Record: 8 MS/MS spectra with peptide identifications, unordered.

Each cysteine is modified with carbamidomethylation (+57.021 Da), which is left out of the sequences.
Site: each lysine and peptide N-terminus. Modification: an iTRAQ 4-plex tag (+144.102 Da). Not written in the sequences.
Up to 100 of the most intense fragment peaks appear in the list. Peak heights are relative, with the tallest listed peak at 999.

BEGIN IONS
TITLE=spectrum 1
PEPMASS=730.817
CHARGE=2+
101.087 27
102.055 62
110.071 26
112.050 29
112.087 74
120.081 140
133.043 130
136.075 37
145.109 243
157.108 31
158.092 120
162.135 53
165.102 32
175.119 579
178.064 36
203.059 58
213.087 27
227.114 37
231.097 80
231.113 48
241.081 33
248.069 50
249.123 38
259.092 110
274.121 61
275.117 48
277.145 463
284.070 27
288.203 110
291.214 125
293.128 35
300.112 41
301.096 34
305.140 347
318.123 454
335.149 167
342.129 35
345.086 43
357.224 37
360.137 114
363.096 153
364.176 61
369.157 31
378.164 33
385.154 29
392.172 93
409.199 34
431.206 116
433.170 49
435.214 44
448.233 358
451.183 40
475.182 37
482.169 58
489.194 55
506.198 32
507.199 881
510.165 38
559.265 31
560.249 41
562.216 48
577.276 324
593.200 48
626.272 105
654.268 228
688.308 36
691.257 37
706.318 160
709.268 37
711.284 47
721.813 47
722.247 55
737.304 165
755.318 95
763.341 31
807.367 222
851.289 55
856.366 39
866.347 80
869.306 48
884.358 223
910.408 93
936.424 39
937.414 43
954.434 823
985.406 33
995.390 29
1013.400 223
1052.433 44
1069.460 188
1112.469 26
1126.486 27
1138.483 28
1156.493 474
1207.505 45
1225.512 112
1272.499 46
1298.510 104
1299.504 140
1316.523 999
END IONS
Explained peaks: 175.12 -> y1; 335.15 -> y2; 448.23 -> y3; 577.28 -> y4; 706.32 -> y5; 807.37 -> y6; 954.43 -> y7; 1069.46 -> y8; 1156.49 -> y9; 305.14 -> b1; 392.17 -> b2; 507.20 -> b3; 654.27 -> b4; 755.32 -> b5; 884.36 -> b6; 1013.40 -> b7; 1126.49 -> b8; 157.11 -> y1-18; 158.09 -> y1-17; 318.12 -> y2-17; 431.21 -> y3-17; 559.27 -> y4-18; 560.25 -> y4-17; 688.31 -> y5-18; 936.42 -> y7-18; 937.41 -> y7-17; 1052.43 -> y8-17; 1138.48 -> y9-18; 737.30 -> b5-18; 866.35 -> b6-18; 995.39 -> b7-18; 277.15 -> a1; 364.18 -> a2; 626.27 -> a4; 856.37 -> a6; 985.41 -> a7; 721.81 -> p-18^2; 213.09 -> int TE-18; 231.10 -> int TE; 231.11 -> int FT-18; 241.08 -> int EE-18; 249.12 -> int FT; 259.09 -> int EE; 274.12 -> int IC; 342.13 -> int TEE-18; 360.14 -> int TEE; 378.16 -> int FTE; 451.18 -> int SDFT; 102.06 -> immonium E; 112.09 -> immonium R-17; 120.08 -> immonium F; 133.04 -> immonium C(cam); 145.11 -> whole tag
Candidate peptides: {"CSDFTEEICR": "99%"}
Chemical formula: C56[13C]3H93N16[15N]O22S2 | Calculated monoisotopic mass: 1459.6194 Da

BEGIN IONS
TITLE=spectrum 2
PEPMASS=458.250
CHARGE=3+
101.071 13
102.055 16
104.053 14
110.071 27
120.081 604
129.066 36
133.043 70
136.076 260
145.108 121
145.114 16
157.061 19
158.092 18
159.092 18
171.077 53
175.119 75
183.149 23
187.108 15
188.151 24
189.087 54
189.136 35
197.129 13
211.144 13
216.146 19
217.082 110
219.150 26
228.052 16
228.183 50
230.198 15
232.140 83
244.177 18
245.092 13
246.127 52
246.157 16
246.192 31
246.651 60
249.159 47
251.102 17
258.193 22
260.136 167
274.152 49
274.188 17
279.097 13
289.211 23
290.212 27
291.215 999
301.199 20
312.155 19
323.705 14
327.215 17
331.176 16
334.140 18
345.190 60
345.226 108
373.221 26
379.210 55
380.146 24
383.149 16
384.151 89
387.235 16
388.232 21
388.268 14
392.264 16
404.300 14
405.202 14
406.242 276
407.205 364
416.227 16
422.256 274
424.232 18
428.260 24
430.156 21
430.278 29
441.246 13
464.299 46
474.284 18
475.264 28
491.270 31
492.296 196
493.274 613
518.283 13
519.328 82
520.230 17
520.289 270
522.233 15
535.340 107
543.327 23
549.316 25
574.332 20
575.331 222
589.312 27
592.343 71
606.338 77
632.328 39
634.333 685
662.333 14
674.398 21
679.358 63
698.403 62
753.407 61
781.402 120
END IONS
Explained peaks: 291.22 -> y1; 406.24 -> y2; 493.27 -> y3; 592.34 -> y4; 260.14 -> b1; 407.21 -> b2; 520.29 -> b3; 634.33 -> b4; 781.40 -> b5; 274.19 -> y1-17; 388.23 -> y2-18; 475.26 -> y3-18; 574.33 -> y4-18; 232.14 -> a1; 379.21 -> a2; 492.30 -> a3; 606.34 -> a4; 753.41 -> a5; 187.11 -> int VS; 120.08 -> immonium F; 145.11 -> whole tag
Candidate peptides: {"DFINFVSDK": "99%"}
Chemical formula: C58[13C]6H97N13[15N]2O18 | Calculated monoisotopic mass: 1371.7278 Da

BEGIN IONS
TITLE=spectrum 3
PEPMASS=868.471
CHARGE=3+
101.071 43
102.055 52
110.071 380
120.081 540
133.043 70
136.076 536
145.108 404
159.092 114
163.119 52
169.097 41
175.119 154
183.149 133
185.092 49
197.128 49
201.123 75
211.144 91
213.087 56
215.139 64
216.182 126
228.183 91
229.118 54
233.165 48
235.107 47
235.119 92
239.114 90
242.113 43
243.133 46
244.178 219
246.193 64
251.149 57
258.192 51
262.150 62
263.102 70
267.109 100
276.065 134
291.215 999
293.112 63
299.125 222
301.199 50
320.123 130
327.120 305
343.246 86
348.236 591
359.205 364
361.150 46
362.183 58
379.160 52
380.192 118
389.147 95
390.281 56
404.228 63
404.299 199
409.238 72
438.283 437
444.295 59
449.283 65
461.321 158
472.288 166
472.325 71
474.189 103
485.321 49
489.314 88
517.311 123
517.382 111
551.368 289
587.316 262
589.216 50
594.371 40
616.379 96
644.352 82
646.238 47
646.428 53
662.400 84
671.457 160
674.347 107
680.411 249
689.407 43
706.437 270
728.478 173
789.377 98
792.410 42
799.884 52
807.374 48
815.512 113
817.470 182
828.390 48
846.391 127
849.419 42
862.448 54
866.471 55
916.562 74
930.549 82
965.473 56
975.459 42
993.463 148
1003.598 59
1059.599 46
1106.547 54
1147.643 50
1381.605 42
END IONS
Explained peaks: 291.22 -> y1; 404.30 -> y2; 517.38 -> y3; 646.43 -> y4; 866.47 -> y13^2; 244.18 -> b1; 343.25 -> b2; 644.35 -> b4; 792.41 -> b12^2; 674.35 -> y10-18^2; 216.18 -> a1; 102.06 -> immonium E; 133.04 -> immonium C(cam); 159.09 -> immonium W; 145.11 -> whole tag
Candidate peptides: {"VVWDLDRPLETDCTLELLK": "99%"}
Chemical formula: C111[13C]6H191N27[15N]2O35S | Calculated monoisotopic mass: 2602.3920 Da

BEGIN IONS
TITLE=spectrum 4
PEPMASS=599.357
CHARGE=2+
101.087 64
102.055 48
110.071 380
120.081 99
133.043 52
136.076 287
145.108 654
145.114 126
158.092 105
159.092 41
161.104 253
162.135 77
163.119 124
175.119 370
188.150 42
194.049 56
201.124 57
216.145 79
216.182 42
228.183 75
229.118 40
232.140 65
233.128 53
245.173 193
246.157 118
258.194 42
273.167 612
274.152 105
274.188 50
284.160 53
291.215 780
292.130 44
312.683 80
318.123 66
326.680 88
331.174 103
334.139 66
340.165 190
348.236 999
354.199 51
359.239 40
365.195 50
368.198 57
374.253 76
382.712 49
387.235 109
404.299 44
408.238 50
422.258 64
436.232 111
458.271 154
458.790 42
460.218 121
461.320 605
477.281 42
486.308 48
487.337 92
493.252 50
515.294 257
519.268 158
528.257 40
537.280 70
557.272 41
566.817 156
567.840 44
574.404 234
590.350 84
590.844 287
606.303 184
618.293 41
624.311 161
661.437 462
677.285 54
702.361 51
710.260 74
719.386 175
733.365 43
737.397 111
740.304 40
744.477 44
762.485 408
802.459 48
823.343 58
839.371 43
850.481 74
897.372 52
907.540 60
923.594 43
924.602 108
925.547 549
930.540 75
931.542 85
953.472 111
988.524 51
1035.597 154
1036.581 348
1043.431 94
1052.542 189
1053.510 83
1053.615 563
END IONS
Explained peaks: 291.22 -> y1; 348.24 -> y2; 461.32 -> y3; 574.40 -> y4; 661.44 -> y5; 762.49 -> y6; 925.55 -> y7; 273.17 -> b1; 436.23 -> b2; 537.28 -> b3; 624.31 -> b4; 737.40 -> b5; 850.48 -> b6; 274.19 -> y1-17; 744.48 -> y6-18; 907.54 -> y7-18; 519.27 -> b3-18; 606.30 -> b4-18; 719.39 -> b5-18; 245.17 -> a1; 408.24 -> a2; 590.35 -> p-18^2; 590.84 -> p-17^2; 201.12 -> int SL; 136.08 -> immonium Y; 145.11 -> whole tag
Candidate peptides: {"QYTSLLGK": "99%"}
Chemical formula: C49[13C]6H92N12[15N]2O15 | Calculated monoisotopic mass: 1196.7009 Da

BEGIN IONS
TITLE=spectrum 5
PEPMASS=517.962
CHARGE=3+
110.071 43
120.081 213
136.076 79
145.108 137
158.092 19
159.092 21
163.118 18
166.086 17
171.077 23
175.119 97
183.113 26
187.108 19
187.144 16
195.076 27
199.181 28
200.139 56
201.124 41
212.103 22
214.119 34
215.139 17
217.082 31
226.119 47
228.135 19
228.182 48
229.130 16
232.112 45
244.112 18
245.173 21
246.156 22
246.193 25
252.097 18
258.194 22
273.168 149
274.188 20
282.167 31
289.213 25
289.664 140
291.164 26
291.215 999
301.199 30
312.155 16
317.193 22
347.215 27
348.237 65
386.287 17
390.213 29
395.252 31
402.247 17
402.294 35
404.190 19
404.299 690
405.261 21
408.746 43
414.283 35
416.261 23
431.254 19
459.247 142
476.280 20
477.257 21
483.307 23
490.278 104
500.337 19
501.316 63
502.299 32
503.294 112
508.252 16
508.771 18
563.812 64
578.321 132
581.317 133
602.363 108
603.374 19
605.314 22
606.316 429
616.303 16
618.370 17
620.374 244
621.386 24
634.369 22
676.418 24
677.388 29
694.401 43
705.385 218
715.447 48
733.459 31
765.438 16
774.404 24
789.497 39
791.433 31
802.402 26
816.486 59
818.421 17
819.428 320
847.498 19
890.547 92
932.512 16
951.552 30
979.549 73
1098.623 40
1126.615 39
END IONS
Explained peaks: 291.22 -> y1; 404.30 -> y2; 620.37 -> y4; 733.46 -> y5; 847.50 -> y6; 273.17 -> b1; 459.25 -> b2; 606.32 -> b3; 705.39 -> b4; 819.43 -> b5; 932.51 -> b6; 274.19 -> y1-17; 386.29 -> y2-18; 501.32 -> y3-18; 502.30 -> y3-17; 602.36 -> y4-18; 715.45 -> y5-18; 802.40 -> b5-17; 245.17 -> a1; 431.25 -> a2; 578.32 -> a3; 677.39 -> a4; 791.43 -> a5; 187.14 -> int IT-28; 200.14 -> int NI-28; 214.12 -> int VN; 215.14 -> int IT; 217.08 -> int TD; 228.14 -> int NI; 120.08 -> immonium F; 159.09 -> immonium W; 145.11 -> whole tag
Candidate peptides: {"QWFVNITDIK": "99%"}
Chemical formula: C68[13C]6H114N16[15N]2O18 | Calculated monoisotopic mass: 1550.8700 Da

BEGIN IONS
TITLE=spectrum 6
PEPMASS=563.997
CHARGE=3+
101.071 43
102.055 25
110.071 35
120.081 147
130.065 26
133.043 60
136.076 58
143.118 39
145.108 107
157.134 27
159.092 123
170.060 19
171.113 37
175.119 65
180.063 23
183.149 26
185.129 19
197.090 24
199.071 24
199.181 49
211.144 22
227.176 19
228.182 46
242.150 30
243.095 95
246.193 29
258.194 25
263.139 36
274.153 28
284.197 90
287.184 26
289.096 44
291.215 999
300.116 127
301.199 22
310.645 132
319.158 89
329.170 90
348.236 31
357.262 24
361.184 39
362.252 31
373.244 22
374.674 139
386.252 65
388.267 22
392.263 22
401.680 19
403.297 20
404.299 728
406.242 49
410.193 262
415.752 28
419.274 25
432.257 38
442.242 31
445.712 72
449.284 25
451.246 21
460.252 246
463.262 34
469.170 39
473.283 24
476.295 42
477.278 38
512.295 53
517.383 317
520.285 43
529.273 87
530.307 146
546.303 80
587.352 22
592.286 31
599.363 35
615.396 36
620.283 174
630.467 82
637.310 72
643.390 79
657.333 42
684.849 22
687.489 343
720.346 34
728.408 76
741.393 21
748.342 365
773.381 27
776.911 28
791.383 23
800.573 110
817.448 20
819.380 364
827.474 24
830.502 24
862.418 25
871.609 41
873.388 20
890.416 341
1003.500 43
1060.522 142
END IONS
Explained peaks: 291.22 -> y1; 404.30 -> y2; 517.38 -> y3; 630.47 -> y4; 687.49 -> y5; 800.57 -> y6; 871.61 -> y7; 274.15 -> b1; 361.18 -> b2; 460.25 -> b3; 620.28 -> b4; 748.34 -> b5; 819.38 -> b6; 890.42 -> b7; 1003.50 -> b8; 1060.52 -> b9; 442.24 -> b3-18; 873.39 -> b7-17; 432.26 -> a3; 592.29 -> a4; 720.35 -> a5; 791.38 -> a6; 862.42 -> a7; 143.12 -> int LG-28; 157.13 -> int AL-28; 171.11 -> int LG; 185.13 -> int AL; 199.18 -> int LI-28; 227.18 -> int LI; 242.15 -> int ALG; 284.20 -> int LGL; 289.10 -> int CQ; 101.07 -> immonium Q; 102.06 -> immonium E; 133.04 -> immonium C(cam); 145.11 -> whole tag
Candidate peptides: {"ESVCQAALGLILK": "99%"}
Chemical formula: C69[13C]6H132N18[15N]2O21S | Calculated monoisotopic mass: 1688.9739 Da

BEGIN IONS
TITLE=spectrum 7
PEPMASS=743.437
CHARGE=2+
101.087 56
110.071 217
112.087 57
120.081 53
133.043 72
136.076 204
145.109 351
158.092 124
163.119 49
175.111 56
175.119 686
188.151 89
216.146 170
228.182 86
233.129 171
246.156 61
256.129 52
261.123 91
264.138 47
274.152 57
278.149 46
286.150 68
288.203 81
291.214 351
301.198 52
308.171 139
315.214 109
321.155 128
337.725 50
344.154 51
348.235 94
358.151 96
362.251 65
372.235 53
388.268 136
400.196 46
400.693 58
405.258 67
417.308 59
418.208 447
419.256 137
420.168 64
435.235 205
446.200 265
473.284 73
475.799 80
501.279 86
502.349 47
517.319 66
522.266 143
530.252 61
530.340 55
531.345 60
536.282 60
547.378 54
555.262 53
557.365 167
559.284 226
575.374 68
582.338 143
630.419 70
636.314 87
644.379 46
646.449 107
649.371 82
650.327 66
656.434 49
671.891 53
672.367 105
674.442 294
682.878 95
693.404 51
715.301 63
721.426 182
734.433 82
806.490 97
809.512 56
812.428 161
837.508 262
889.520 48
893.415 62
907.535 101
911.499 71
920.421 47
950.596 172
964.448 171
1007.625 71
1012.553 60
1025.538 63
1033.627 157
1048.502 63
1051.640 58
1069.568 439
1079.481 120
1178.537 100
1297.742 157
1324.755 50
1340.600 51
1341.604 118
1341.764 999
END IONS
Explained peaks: 175.12 -> y1; 435.24 -> y3; 536.28 -> y4; 649.37 -> y5; 812.43 -> y6; 911.50 -> y7; 1012.55 -> y8; 1069.57 -> y9; 417.31 -> b1; 575.37 -> b3; 674.44 -> b4; 837.51 -> b5; 419.26 -> b5^2; 950.60 -> b6; 475.80 -> b6^2; 1051.64 -> b7; 158.09 -> y1-17; 321.16 -> y2-17; 418.21 -> y3-17; 557.37 -> b3-18; 656.43 -> b4-18; 1033.63 -> b7-18; 517.32 -> b7-18^2; 547.38 -> a3; 646.45 -> a4; 809.51 -> a5; 734.43 -> p-18^2; 112.09 -> immonium R-17; 136.08 -> immonium Y; 145.11 -> whole tag
Candidate peptides: {"KGTVYLTPYR": "99%"}
Chemical formula: C64[13C]6H112N16[15N]2O17 | Calculated monoisotopic mass: 1484.8595 Da

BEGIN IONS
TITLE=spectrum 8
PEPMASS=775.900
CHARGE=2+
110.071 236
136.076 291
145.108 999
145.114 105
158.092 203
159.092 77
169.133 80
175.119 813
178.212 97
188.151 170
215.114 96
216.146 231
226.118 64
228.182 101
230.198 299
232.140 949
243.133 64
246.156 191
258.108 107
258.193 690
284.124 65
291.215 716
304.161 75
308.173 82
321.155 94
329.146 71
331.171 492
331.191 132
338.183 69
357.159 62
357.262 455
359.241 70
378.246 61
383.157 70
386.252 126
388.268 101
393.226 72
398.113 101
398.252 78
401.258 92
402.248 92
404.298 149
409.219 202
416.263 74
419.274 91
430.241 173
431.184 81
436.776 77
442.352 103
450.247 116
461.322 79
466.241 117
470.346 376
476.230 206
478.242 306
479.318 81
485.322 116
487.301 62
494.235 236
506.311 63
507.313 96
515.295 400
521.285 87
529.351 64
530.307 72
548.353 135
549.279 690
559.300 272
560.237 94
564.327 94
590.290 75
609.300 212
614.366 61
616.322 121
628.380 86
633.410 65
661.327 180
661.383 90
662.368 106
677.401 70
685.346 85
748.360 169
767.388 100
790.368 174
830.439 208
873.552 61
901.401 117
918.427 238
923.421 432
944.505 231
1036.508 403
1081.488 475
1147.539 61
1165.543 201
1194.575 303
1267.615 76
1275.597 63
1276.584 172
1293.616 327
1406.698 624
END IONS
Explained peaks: 175.12 -> y1; 338.18 -> y2; 409.22 -> y3; 609.30 -> y5; 923.42 -> y8; 1036.51 -> y9; 1165.54 -> y10; 1293.62 -> y11; 258.19 -> b1; 386.25 -> b2; 515.30 -> b3; 628.38 -> b4; 158.09 -> y1-17; 321.16 -> y2-17; 1147.54 -> y10-18; 1275.60 -> y11-18; 1276.58 -> y11-17; 230.20 -> a1; 487.30 -> a3; 767.39 -> p-17^2; 329.15 -> int QEA; 136.08 -> immonium Y; 145.11 -> whole tag
Candidate peptides: {"LQELGQEAEAYR": "99%"}
Chemical formula: C64[13C]3H107N18[15N]O23 | Calculated monoisotopic mass: 1549.7858 Da

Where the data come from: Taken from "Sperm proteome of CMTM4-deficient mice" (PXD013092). Organism: Mus musculus. Experimental condition: material: sperm; itraq mix: Cmtm4 knockout and wild type. enzyme=trypsin. The peptides were measured on Q Exactive.